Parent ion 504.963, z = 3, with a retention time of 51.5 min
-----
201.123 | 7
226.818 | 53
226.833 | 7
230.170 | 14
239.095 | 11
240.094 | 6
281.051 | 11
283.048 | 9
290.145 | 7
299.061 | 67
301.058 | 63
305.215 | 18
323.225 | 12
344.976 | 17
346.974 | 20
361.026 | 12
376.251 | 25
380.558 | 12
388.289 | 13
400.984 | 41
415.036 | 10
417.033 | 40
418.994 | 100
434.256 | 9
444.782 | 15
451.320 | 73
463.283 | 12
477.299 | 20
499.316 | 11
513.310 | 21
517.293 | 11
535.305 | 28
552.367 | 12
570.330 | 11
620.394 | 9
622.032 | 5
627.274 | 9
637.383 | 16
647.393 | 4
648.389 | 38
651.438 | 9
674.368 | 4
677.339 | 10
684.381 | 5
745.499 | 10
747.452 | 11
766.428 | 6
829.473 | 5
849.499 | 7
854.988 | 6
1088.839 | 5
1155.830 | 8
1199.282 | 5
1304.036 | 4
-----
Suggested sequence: [+304.2071]-ETLVEGEK[+304.2071], almost certain, 98%
Modifications: a TMTpro tag on the N-terminus and a TMTpro tag on K8
Monoisotopic mass: 1511.8692 Da
Backbone bonds with an ion: 6 of 7
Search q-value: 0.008
Source protein: DUF4337 domain-containing protein (Bd2881, Q6MJA0)
Species: Bdellovibrio bacteriovorus
Neutral mass: 1511.867 Da
Fragment annotation: 305.22 = tag ion, 434.26 = b1, 451.32 = y1, 517.29 = b2-H2O, 535.31 = b2, 620.39 = a3, 637.38 = y3, 648.39 = b3, 747.45 = b4, 766.43 = y4

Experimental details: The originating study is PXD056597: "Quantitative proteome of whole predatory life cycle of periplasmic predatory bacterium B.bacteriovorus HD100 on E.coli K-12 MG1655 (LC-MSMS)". Source organism: Bdellovibrio bacteriovorus HD100. The sample: strain: HD100 and K-12 MG1655; material: cell pellet; genotype: wild type; medium: Ca/HEPES buffer. The proteins had been digested by trypsin. MS instrument: Orbitrap Fusion Lumos.